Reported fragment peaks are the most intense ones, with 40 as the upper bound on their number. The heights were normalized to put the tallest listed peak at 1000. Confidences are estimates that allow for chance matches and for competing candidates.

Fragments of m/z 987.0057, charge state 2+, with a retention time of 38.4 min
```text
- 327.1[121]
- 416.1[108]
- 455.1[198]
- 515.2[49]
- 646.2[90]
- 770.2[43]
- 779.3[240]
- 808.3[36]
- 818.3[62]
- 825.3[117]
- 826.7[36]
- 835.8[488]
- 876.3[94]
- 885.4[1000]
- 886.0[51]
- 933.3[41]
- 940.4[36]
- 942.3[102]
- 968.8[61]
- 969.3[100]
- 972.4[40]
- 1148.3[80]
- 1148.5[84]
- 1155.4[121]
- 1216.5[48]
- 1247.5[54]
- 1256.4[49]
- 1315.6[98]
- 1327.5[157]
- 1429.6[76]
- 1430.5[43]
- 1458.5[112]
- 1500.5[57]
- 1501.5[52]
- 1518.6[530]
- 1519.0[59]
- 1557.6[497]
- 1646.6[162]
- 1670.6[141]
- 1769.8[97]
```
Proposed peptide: NVLQPSSVDSQTAMVLVNA - 99%
PTMs: none
Theoretical neutral mass: 1971.9935 Da
Precursor error: +1.7 ppm
Explained intensity: 51%
Bond coverage: 12 of 18
Source protein: Ovalbumin (SERPINB14, P01012)
Position in protein: 160-178
Termini: one end was not made by the enzyme
Order not fixed by the main ion series: N1-L3, P5-S7, S10-Q11, N18-A19
Interpreted peaks: b3+ 327.1 | y4+ 416.1 | b4+ 455.1 | y5+ 515.2 | y6+ 646.2 | b8-NH3+ 808.3 | y8+ 818.3 | b8+ 825.3 | b9+ 940.4 | y11+ 1148.5 | b11+ 1155.4 | y12+ 1247.5 | b12+ 1256.4 | b13+ 1327.5 | b14+ 1458.5 | y15-H2O+ 1500.5 | y15+ 1518.6 | b15+ 1557.6 | y16+ 1646.6 | b16+ 1670.6 | b17+ 1769.8

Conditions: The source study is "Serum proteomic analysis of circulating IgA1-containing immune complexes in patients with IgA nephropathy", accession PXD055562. The origin of the sample is Homo sapiens. The study asks which serum proteins travel with IgA1 in circulating immune complexes in IgA nephropathy. Serum IgA1 from patients and healthy controls was purified and separated by size exclusion chromatography into three molecular forms: immune complexes, polymeric IgA1 and monomeric IgA1. Each form was proteolytically digested and its proteome profiled by LC-MS. Digestion was done with trypsin. Fragmentation by CID; spectra measured on LTQ Orbitrap Velos. The fragment scans are low resolution (about ±0.5 m/z).